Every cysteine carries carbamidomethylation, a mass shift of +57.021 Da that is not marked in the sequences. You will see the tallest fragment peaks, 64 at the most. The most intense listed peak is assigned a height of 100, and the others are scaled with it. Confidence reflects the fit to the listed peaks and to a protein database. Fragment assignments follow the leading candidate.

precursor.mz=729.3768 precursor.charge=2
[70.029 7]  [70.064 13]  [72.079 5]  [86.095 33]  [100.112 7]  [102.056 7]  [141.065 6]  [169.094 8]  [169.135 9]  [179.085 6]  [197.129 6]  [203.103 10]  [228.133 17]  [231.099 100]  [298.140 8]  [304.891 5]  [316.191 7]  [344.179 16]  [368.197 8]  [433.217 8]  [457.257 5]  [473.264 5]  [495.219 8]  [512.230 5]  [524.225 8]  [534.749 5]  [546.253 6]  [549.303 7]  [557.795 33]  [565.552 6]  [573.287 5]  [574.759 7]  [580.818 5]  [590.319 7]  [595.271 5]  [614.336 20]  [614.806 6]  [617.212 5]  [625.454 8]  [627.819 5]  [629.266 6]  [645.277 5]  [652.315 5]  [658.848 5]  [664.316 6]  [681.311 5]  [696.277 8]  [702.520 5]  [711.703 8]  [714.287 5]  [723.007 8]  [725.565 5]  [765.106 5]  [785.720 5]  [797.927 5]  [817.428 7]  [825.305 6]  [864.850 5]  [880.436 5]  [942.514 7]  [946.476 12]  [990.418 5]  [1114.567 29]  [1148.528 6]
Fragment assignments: 817.428 -> y7+; 946.476 -> y8+; 1114.567 -> y10+; 557.795 -> y10++; 614.336 -> y11++; 231.099 -> b2+; 344.179 -> b3+; 203.103 -> a2+; 316.191 -> a3+; 298.140 -> internal PAE; 70.064 -> imm P; 72.079 -> imm V; 86.095 -> imm L/I; 102.056 -> imm E
Sequence: TEIPAEVEATLER - 0.90
Chemical formula: C62H104N16O24 | Calculated monoisotopic mass: 1456.7409 Da | Intensity explained: 48% | From protein: Conserved Entner-Douderoff pathway protein (HFX_1555, I3R4V2) | Protein's organism: Haloferax mediterranei | Order not fixed by the main ion series: T1-E2, P4-A5, V7-R13

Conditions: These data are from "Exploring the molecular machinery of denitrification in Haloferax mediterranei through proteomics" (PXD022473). Origin (species): Haloferax mediterranei ATCC 33500. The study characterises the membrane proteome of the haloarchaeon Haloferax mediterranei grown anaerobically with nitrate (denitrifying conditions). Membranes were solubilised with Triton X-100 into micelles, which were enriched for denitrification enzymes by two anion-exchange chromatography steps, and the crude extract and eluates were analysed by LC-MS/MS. Conditions of this sample: strain: R-4 (ATCC 33500); material: membrane fraction (detergent micelles); genotype: wild type; treatment: anaerobic with 50 mM nitrate (denitrifying); time: 6 days anaerobic incubation; medium: 20% salt water with 0.5% yeast extract; extract: Triton X-100 solubilised membrane proteins; method: reversed-phase peptide LC, positive ESI QTOF, Auto MS/MS. Proteolytic enzyme: trypsin. Fragmentation mode: CID.